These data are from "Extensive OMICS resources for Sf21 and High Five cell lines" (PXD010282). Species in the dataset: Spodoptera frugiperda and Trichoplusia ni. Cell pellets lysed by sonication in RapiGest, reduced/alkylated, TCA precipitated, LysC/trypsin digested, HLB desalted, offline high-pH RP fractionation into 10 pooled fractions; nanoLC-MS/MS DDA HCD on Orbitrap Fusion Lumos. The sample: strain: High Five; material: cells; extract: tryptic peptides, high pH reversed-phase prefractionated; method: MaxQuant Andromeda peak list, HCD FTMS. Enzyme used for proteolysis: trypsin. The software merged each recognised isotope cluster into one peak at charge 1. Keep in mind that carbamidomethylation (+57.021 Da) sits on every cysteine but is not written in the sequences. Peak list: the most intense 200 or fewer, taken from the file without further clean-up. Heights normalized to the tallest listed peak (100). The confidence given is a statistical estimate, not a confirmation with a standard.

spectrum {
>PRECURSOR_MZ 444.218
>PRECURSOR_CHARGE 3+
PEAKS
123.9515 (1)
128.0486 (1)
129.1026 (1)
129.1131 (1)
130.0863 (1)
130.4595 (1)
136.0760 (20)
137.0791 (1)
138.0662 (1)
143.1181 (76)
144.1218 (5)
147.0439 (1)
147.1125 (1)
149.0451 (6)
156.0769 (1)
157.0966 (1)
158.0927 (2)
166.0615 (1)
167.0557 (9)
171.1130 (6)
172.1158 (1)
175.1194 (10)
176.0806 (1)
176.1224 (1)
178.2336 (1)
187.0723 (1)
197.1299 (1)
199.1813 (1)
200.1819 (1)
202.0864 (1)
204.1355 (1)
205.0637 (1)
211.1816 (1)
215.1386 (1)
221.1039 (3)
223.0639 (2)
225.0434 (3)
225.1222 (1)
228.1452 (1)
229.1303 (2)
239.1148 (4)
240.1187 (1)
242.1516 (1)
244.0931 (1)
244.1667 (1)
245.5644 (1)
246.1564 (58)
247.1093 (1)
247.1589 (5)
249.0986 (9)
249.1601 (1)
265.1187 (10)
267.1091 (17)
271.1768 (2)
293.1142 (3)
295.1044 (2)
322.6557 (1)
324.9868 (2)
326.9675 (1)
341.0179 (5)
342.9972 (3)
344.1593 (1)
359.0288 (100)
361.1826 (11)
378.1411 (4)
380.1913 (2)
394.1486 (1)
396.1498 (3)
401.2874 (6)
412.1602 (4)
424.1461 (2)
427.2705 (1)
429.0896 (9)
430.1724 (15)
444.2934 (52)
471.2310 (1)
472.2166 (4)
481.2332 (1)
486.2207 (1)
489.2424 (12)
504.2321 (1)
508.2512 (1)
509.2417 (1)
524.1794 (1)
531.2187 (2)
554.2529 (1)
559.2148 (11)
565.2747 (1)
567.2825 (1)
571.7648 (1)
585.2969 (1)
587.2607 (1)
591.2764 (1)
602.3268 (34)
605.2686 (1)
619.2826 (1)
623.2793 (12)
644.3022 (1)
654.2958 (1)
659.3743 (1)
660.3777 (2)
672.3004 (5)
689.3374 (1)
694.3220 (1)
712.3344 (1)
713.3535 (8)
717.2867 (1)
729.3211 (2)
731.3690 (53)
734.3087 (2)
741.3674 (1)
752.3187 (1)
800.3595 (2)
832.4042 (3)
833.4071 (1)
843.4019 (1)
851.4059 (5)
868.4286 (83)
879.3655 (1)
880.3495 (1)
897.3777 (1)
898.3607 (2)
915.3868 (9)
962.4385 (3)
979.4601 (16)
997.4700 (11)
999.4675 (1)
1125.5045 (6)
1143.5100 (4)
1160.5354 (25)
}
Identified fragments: 175.1194 is y1, 246.1564 is y2, 361.1826 is y3, 489.2424 is y4, 602.3268 is y5, 731.3690 is y6, 868.4286 is y7, 997.4700 is y8, 1160.5354 is y9, 171.1130 is b2, 729.3211 is b6, 158.0927 is y1-NH3, 228.1452 is y2-H2O, 229.1303 is y2-NH3, 344.1593 is y3-NH3, 471.2310 is y4-H2O, 472.2166 is y4-NH3, 585.2969 is y5-NH3, 713.3535 is y6-H2O, 851.4059 is y7-NH3, 979.4601 is y8-H2O, 1143.5100 is y9-NH3, 571.7648 is y9-H2O²⁺, 143.1181 is a2, 187.0723 is internal DA, 239.1148 is internal EH-CO, 242.1516 is internal LQ, 244.0931 is internal QD, 249.0986 is internal EH-H2O, 265.1187 is internal YE-CO, 267.1091 is internal EH, 293.1142 is internal YE, 378.1411 is internal EHE-H2O, 380.1913 is internal HEL, 396.1498 is internal EHE, 412.1602 is internal YEH-H2O, 430.1724 is internal YEH, 486.2207 is internal ELQD, 508.2512 is internal HELQ, 559.2148 is internal YEHE, 129.1131 is R immonium, 136.0760 is Y immonium, 137.0791 is Y immonium 13C, 144.1218 is a2 13C, 172.1158 is b2 13C, 176.1224 is y1 13C, 240.1187 is internal EH-CO 13C, 247.1589 is y2 13C
Candidate sequences:
#1 GIYEHELQDAR, probability 0.99
Modifications: none; Theoretical neutral mass: 1329.6313 Da; Explained intensity: 66%; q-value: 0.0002; Protein match: Lamin-C-like (LOC113501742, A0A7E5WDM1); Protein positions: 104-114; Protein's organism: Trichoplusia ni; Precursor neutral mass: 1329.632 Da; Order not fixed by the main ion series: G1-I2